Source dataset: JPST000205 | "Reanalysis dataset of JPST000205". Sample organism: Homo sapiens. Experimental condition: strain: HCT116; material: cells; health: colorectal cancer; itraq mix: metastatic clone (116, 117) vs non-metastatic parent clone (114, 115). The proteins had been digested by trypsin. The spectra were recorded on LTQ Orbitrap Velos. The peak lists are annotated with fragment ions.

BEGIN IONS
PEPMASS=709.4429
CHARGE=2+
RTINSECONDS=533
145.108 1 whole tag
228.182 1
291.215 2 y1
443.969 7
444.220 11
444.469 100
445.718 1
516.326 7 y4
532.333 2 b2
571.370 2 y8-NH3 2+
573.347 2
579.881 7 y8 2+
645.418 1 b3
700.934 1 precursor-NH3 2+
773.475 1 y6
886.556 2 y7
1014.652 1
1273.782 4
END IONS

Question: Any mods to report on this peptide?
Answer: Yes, this peptide carries an iTRAQ 4-plex tag on the N-terminus, an iTRAQ 4-plex tag on K2 and an iTRAQ 4-plex tag on K9.

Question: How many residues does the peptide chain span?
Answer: 9 amino acid residues.

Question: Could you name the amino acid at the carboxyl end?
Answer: That is lysine (K).

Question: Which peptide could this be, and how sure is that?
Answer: (+144.10)-DK(+144.10)ITRPGAK(+144.10)
Estimated probability: 99%
Also possible: none close